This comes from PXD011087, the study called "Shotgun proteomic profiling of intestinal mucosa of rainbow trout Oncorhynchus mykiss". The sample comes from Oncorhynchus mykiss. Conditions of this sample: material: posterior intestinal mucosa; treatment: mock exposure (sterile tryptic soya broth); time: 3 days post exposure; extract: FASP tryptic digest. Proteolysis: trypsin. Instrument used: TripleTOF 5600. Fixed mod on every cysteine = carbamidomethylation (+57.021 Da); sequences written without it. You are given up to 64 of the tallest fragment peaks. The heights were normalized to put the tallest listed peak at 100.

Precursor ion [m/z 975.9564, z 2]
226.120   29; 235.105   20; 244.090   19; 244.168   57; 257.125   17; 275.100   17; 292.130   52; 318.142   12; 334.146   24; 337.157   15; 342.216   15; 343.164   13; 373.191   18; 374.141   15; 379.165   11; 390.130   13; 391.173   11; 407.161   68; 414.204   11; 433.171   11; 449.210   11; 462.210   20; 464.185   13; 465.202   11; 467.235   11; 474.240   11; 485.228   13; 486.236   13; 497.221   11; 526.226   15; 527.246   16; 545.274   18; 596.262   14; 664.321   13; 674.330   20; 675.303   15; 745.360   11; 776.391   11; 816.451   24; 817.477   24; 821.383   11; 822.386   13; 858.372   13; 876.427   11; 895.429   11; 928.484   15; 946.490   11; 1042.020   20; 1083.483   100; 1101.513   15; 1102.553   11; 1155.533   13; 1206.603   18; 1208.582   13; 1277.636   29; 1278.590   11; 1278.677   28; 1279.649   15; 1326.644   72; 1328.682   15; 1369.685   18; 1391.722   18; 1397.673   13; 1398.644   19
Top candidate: YQDFAPQFTAEFFDPK
Estimated confidence: 90%
Calculated monoisotopic mass: 1949.8836 Da
Precursor mass error: +7.5 ppm
Matched intensity: 30%
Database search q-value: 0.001
Measured neutral mass: 1949.898 Da
Order not fixed by the main ion series: Y1-Q2, P6-Q7, F8-D14, P15-K16
Annotation:
244.168 y2
1101.513 y9
1326.644 y11
1397.673 y12
292.130 b2
407.161 b3
821.383 y14-H2O^2
275.100 b2-NH3
390.130 b3-NH3
379.165 a3
373.191 int(PQF)
474.240 int(PQFT)
545.274 int(PQFTA)